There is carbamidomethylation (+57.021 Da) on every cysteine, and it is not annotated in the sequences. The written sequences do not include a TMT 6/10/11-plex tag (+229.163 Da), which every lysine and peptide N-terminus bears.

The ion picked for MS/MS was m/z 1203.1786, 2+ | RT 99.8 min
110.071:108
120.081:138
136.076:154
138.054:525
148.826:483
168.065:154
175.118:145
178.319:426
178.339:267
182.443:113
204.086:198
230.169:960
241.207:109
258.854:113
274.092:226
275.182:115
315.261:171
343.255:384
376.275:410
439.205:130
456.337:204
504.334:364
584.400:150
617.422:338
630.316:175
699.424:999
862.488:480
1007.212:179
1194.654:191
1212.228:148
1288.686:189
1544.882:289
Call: LLQDYPITDVCQILQK
Confidence: 99%
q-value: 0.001; Protein's organism: Homo sapiens; Measured neutral mass: 2404.343 Da
Identified fragments:
  136.076 immonium Y
  230.169 tag ion
  315.261 a1
  343.255 b1
  376.275 y1
  456.337 b2
  504.334 y2
  584.400 b3
  617.422 y3
  699.424 b4
  862.488 b5
  1194.654 prec-NH3^2+
  1288.686 b9

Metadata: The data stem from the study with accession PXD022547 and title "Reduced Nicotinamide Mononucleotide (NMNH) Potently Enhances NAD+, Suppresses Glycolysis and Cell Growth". Origin (species): Homo sapiens. Sample details: material: cultured cells. Peptides were generated by digestion with trypsin. Precursors were fragmented using HCD; instrument: Orbitrap Fusion Lumos.